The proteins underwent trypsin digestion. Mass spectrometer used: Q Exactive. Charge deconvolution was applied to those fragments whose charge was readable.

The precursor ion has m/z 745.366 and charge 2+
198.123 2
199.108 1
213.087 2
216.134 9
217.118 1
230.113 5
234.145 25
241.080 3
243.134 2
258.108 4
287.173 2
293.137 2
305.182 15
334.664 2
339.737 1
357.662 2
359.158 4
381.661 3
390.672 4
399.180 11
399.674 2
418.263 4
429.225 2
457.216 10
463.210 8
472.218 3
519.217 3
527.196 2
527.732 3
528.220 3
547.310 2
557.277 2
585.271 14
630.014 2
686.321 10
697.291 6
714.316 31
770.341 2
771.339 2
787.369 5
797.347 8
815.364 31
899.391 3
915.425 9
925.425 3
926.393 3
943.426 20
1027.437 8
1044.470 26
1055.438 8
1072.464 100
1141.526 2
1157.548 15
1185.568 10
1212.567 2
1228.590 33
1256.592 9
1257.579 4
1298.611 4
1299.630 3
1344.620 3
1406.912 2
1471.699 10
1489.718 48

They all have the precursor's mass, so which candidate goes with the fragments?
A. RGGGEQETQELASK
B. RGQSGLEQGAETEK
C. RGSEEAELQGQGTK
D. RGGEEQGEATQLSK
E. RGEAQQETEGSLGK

RGGGEQETQELASK, option A.

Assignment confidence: 0.99
Fragment ions: {"216.134": "y_2-H2O", "217.118": "y_2-NH3", "230.113": "int TQ", "234.145": "y_2", "243.134": "int EL", "258.108": "int EQ", "287.173": "y_3-H2O", "305.182": "y_3", "357.662": "b_7²⁺", "359.158": "int QET", "399.180": "b_8-H2O²⁺", "399.674": "b_8-NH3²⁺", "418.263": "y_4", "457.216": "b_5", "463.210": "b_9-H2O²⁺", "472.218": "b_9²⁺", "527.732": "b_10-H2O²⁺", "528.220": "b_10-NH3²⁺", "547.310": "y_5", "557.277": "a_6", "585.271": "b_6", "686.321": "a_7", "697.291": "b_7-NH3", "714.316": "b_7", "787.369": "a_8", "797.347": "b_8-H2O", "815.364": "b_8", "915.425": "a_9", "925.425": "b_9-H2O", "926.393": "b_9-NH3", "943.426": "b_9", "1044.470": "a_10", "1055.438": "b_10-NH3", "1072.464": "b_10", "1228.590": "a_12", "1256.592": "b_12", "1489.718": "p"}